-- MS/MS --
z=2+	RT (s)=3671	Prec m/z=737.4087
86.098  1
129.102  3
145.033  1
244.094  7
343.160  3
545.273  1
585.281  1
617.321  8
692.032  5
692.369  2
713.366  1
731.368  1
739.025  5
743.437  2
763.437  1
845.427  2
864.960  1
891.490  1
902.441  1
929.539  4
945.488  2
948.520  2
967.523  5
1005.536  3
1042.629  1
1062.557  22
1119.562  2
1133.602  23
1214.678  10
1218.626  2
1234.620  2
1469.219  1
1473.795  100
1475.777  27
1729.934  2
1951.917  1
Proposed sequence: MKGDISVIQQLNK [0.90]
Modified residues: none
Calculated mass: 1472.8021 Da
Mass error: +0.5 ppm
Share of listed intensity explained: 49%
Peak labels:
p	1473.795
y11	1214.678
y8	929.539
y1-18	129.102
y6	743.437
b7-18	713.366
imm(L/I)	86.098
y9	1042.629
b7	731.368
b5	545.273

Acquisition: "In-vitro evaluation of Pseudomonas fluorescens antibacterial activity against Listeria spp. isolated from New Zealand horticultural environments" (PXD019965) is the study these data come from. Source organism: Pseudomonas fluorescens. Cultures grown 24 h in BHI broth, pelleted; whole-cell lysates urea-denatured, cysteines alkylated with iodoacetamide, trypsin digested; nanoLC-MS/MS on TripleTOF 6600 with information-dependent acquisition, ProteinPilot search against UniProt P. fluorescens. Recorded for this sample: material: cells; medium: BHI broth; time: 24 h growth; extract: whole-cell lysate, tryptic digest. The sample was digested using trypsin. Instrument of acquisition: TripleTOF 6600.